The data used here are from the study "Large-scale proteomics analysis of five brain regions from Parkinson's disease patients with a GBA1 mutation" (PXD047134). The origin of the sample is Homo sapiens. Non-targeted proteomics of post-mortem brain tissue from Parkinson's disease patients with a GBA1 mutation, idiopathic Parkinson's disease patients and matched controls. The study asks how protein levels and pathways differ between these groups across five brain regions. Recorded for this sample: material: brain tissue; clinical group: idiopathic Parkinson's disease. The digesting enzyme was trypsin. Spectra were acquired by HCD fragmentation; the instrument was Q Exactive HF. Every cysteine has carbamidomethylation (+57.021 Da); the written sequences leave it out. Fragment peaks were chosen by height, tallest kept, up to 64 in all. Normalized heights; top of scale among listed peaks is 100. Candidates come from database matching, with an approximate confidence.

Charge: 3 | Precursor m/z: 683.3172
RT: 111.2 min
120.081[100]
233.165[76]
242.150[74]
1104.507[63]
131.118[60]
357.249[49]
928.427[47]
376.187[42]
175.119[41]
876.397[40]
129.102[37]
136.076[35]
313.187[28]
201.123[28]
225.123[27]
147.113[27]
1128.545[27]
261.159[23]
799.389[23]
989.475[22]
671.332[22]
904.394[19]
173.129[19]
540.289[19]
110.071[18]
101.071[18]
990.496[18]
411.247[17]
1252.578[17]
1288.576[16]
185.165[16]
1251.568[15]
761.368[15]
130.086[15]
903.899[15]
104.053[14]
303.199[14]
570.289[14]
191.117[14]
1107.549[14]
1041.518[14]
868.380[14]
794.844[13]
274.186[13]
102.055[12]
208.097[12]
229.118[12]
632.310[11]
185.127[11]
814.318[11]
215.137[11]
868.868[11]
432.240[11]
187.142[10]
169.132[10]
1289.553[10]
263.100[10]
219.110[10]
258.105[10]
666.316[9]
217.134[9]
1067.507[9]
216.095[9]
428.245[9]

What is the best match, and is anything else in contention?
#1 LQAFGNECSIEQMEHVR - 99%

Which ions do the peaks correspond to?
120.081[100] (immonium F)
233.165[76] (none)
242.150[74] (b2)
1104.507[63] (none)
131.118[60] (none)
357.249[49] (none)
928.427[47] (y7)
376.187[42] (none)
175.119[41] (y1)
876.397[40] (none)
129.102[37] (none)
136.076[35] (none)
313.187[28] (b3)
201.123[28] (none)
225.123[27] (b2-17)
147.113[27] (none)
1128.545[27] (y9)
261.159[23] (none)
799.389[23] (y6)
989.475[22] (none)
671.332[22] (y5)
904.394[19] (y15^2+ isotope)
173.129[19] (none)
540.289[19] (y4)
110.071[18] (immonium H)
101.071[18] (immonium Q)
990.496[18] (none)
411.247[17] (y3)
1252.578[17] (none)
1288.576[16] (y10)
185.165[16] (none)
1251.568[15] (none)
761.368[15] (none)
130.086[15] (none)
903.899[15] (y15^2+)
104.053[14] (immonium M)
303.199[14] (none)
570.289[14] (none)
191.117[14] (none)
1107.549[14] (none)
1041.518[14] (y8)
868.380[14] (y14^2+)
794.844[13] (y13^2+)
274.186[13] (y2)
102.055[12] (immonium E)
208.097[12] (none)
229.118[12] (none)
632.310[11] (none)
185.127[11] (none)
814.318[11] (none)
215.137[11] (none)
868.868[11] (none)
432.240[11] (none)
187.142[10] (none)
169.132[10] (none)
1289.553[10] (none)
263.100[10] (none)
219.110[10] (none)
258.105[10] (none)
666.316[9] (none)
217.134[9] (none)
1067.507[9] (none)
216.095[9] (none)
428.245[9] (none)
Probably mixed in: IFDIDEAEEGVK/2 at m/z 682.83, with 147.113 [y1], 261.159 [b2], 376.187 [b3], 761.368 [y7], 876.397 [y8], 989.475 [y9], 1104.507 [y10], 1251.568 [y11]